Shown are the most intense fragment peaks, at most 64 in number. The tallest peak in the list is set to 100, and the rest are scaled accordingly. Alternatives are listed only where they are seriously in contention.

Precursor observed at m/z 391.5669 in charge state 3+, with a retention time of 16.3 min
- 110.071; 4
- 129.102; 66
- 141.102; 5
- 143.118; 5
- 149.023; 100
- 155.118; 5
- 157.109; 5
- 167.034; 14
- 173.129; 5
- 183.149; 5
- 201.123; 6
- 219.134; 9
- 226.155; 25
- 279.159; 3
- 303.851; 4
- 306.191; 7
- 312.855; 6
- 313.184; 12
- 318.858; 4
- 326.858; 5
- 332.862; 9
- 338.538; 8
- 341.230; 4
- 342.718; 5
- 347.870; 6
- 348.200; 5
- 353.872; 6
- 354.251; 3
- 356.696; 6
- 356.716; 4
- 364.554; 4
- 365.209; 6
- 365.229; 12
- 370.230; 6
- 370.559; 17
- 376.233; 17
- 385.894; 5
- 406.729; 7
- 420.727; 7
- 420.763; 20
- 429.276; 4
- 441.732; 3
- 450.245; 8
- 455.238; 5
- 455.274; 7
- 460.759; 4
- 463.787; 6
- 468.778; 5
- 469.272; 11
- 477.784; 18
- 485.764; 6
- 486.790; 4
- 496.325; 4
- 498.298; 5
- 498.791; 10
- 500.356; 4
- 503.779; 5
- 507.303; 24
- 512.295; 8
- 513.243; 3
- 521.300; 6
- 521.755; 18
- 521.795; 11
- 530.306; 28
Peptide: RIANRTKNSL
P(correct): 0.99
Not ruled out: nothing close
Modified residues: none | Chemical formula: C48H89N19O15 | Theoretical neutral mass: 1171.6786 Da | Explained intensity: 17% | Cleavages seen: 7 of 9 | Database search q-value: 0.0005 | Source protein: Fibronectin type-III domain-containing protein 3A (FNDC3A, Q9Y2H6)
Peak assignments:
201.123,y2-H2O+
219.134,y2+
306.191,b5++
341.230,b3+
348.200,b6-NH3++
356.716,b6++
385.894,precursor-NH3+++
420.763,b7++
455.274,b4+
468.778,b8-H2O++
469.272,b8-NH3++
477.784,b8++
512.295,b9-H2O++
521.300,b9++

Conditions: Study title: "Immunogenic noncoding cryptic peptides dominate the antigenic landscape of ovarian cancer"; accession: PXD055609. Taxon: Homo sapiens. Recorded for this sample: clinical group: metastatic ovarian cancer; extract: HLA class I immunopeptidome. The spectra come from peptides that were not subjected to protease digestion. The fragmentation method was HCD, and the measurements were made on Orbitrap Eclipse.